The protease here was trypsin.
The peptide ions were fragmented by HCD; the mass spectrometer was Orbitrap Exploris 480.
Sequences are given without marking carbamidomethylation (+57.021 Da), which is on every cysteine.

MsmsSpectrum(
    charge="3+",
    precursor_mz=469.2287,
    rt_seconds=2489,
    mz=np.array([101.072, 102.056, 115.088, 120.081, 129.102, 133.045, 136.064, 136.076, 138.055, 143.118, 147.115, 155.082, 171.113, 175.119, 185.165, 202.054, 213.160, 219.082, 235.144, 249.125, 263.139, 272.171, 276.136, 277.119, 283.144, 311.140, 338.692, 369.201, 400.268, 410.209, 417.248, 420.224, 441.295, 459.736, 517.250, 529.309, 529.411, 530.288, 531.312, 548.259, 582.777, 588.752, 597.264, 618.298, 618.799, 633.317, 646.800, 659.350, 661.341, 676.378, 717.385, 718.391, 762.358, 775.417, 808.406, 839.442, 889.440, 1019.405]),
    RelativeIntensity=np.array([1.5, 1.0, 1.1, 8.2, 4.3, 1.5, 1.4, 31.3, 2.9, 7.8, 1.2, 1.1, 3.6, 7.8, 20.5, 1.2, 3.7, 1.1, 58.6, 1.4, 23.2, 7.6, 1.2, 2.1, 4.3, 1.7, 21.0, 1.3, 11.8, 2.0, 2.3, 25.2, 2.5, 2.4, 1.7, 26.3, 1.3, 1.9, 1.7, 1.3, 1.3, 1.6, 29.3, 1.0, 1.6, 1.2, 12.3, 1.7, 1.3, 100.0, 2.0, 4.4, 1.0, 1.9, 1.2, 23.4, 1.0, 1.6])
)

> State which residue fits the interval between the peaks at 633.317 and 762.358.
Measured gap 129.041 versus residue mass 129.043: a match to glutamate (E).

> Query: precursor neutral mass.
That works out to 1404.664 Da: (m/z − 1.00728) × 3.

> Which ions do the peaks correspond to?
175.119 [y_1 +R]; 417.248 [y_3 +IE]; 633.317 [y_5 +SE]; 762.358 [y_6 +E]; 459.736 [y_7^2 +R]; 517.250 [y_8^2 +D]; 597.264 [y_9^2 +C]; 646.800 [y_10^2 +V]; 213.160 [b_2 +LV]; 588.752 [y_9-NH3^2]; 185.165 [a_2]; 102.056 [Imm-E]; 133.045 [Imm-C(cam)]

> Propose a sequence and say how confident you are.
LVCDRESEIER
Conf.: 99%
Another precursor seems to contribute: VYFEKPR [z=2] - 263.139 [b_2]; 272.171 [y_2]; 400.268 [y_3]; 410.209 [b_3]; 529.309 [y_4]; 676.378 [y_5]; 839.442 [y_6]